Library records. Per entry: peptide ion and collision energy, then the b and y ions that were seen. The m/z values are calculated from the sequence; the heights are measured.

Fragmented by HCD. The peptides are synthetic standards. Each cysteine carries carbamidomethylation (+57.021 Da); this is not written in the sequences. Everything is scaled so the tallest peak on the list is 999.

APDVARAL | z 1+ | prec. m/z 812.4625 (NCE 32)
169.0972 40 b2
284.1241 180 b3
383.1925 140 b4
430.2773 60 y4
454.2296 100 b5
529.3456 999 y5
610.3307 270 b6
644.3726 240 y6
681.3679 90 b7

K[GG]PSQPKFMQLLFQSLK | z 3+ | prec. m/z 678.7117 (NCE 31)
147.1128 539 y1
260.1969 130 y2
340.1979 400 b2
347.2289 180 y3
368.2236 40 y6++
390.7218 40 b6++
427.2299 100 b3
464.2560 270 b7++
475.2875 150 y4
529.7762 180 b8++
555.2885 500 b4
593.8055 160 b9++
622.3559 539 y5
650.3475 320 b10++
652.3413 130 b5
706.8896 190 b11++
735.4399 609 y6
740.4232 579 y12++
780.4363 340 b6
804.4525 80 y13++
847.9686 360 y14++
887.9691 140 b14++
896.4949 999 y15++
927.5047 60 b7
976.5826 370 y8
1058.5452 70 b8
1107.6230 230 y9
1254.6915 140 y10
1479.8392 70 y12

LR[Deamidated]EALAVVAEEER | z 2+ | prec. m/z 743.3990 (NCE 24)
175.1190 50 y1
271.1765 480 b2
400.2191 210 b3
427.2607 60 b8++
433.2041 60 y3
471.2562 160 b4
562.2467 260 y4
584.3402 150 b5
633.2839 470 y5
655.3774 100 b6
686.8570 70 y12++
732.3522 719 y6
754.4457 100 b7
831.4207 769 y7
853.5142 50 b8
902.4578 999 y8
1015.5419 470 y9
1086.5790 360 y10
1215.6216 899 y11

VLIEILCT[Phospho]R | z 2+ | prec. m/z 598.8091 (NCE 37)
175.1190 370 y1
213.1598 999 b2
326.2438 110 b3
455.2864 140 b4
516.1636 130 y3
629.2477 200 y4
742.3317 340 y5
871.3743 260 y6
984.4584 310 y7

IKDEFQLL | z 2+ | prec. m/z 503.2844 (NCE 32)
132.1019 999 y1
242.1863 150 b2
245.1860 729 y2
317.1658 100 b5++
357.2133 150 b3
373.2445 30 y3
381.1951 190 b6++
437.7371 30 b7++
486.2558 220 b4
633.3243 330 b5
761.3828 989 b6
874.4669 270 b7
892.4775 160 y7

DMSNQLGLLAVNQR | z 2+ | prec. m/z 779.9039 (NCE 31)
175.1190 110 y1
247.0747 110 b2
303.1775 40 y2
334.1067 50 b3
417.2205 200 y3
448.1497 50 b4
516.2889 190 y4
576.2083 100 b5
587.3260 410 y5
689.2923 40 b6
700.4100 390 y6
813.4941 140 y7
859.3978 30 b8
870.5156 999 y8
983.5997 390 y9
1043.5190 20 b10
1111.6582 90 y10
1225.7012 40 y11
1312.7332 40 y12

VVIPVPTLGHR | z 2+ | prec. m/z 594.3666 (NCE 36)
175.1190 90 y1
199.1441 589 b2
312.1779 10 y2
312.2282 20 b3
340.6956 260 y6++
369.1993 30 y3
390.2298 10 y7++
409.2809 10 b4
438.7561 20 y8++
482.2834 60 y4
583.3311 70 y5
680.3839 719 y6
779.4523 70 y7
876.5050 999 y8
989.5891 80 y9

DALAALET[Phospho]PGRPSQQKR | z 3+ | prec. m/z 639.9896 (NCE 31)
175.1190 190 y1
187.0713 380 b2
300.1554 470 b3
371.1925 180 b4
442.2296 100 b5
527.2993 999 y9++
617.8062 100 y10++
682.3275 100 y11++
738.8696 340 y12++
743.4158 330 y6
774.3881 649 y13++
809.9067 609 y14++
866.4487 110 y15++

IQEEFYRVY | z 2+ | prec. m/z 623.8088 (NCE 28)
182.0812 40 y1
242.1499 300 b2
281.1496 20 y2
371.1925 60 b3
437.2507 80 y3
483.7376 30 b7++
500.2351 20 b4
533.2719 20 b8++
567.2667 30 y8++
600.3140 130 y4
747.3824 190 y5
876.4250 250 y6
966.4680 30 b7
1005.4677 999 y7
1065.5364 20 b8
1133.5262 110 y8

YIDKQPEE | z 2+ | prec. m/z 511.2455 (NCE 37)
148.0604 180 y1
277.1030 90 y2
277.1547 110 b2
373.1976 90 b6++
374.1558 999 y3
392.1816 50 b3
502.2144 80 y4
630.3093 120 y5
648.3351 200 b5
745.3363 250 y6
858.4203 50 y7
874.4305 10 b7

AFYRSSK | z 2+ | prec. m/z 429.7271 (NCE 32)
147.1128 230 y1
219.1128 110 b2
234.1448 40 y2
320.6743 30 y5++
394.2085 250 y6++
477.2780 100 y4
538.2772 50 b4
625.3093 30 b5
640.3413 999 y5
712.3413 80 b6
787.4097 250 y6